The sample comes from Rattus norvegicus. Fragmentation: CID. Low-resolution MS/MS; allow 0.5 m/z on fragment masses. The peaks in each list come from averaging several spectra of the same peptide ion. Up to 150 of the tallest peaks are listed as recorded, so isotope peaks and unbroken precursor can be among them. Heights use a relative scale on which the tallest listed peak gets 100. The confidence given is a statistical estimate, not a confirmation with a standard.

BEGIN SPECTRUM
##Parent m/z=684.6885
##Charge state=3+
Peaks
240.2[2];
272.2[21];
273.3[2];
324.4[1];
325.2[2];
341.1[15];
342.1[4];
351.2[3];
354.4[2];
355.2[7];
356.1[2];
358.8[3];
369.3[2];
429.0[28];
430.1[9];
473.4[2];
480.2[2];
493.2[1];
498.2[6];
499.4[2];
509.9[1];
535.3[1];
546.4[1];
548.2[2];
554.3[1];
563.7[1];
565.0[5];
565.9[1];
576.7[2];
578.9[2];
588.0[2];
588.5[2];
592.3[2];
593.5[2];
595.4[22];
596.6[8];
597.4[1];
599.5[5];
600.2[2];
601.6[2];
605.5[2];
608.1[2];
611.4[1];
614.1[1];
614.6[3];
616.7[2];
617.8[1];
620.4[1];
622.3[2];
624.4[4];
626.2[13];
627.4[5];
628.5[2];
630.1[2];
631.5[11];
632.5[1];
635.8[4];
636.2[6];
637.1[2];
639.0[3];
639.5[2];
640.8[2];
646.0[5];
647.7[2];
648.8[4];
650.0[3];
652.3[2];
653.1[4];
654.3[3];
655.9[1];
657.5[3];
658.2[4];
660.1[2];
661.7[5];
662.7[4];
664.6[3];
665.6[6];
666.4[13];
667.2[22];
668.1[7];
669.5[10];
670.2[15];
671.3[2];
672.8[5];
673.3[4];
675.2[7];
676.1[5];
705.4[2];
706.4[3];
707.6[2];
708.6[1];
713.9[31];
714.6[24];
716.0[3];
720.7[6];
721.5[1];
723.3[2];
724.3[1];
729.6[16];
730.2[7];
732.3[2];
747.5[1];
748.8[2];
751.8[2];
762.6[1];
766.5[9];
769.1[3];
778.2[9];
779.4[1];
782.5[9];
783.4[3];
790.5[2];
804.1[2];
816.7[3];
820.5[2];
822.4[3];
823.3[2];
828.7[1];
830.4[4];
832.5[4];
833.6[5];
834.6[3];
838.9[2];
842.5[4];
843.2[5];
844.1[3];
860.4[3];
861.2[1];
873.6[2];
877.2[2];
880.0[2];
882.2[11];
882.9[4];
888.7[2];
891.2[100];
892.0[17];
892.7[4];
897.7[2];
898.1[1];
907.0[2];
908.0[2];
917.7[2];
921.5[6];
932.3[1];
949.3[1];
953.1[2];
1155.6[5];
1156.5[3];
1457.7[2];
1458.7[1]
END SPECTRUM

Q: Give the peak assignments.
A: 272.2 -> y2, 595.4 -> y5, 860.4 -> y7, 665.6 -> y12++, 713.9 -> y13++, 907.0 -> y16++, 626.2 -> b5, 921.5 -> b8, 729.6 -> b13++, 891.2 -> b16++, 351.2 -> b3-H2O, 706.4 -> b6-NH3, 882.2 -> b16-H2O++, 341.1 -> a3, 778.2 -> y14++ or b14++, 596.6 -> y5 M+1

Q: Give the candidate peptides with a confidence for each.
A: Q[Gln->pyro-Glu]KEEKPPTLTGQHPPEPR (prob. 99%)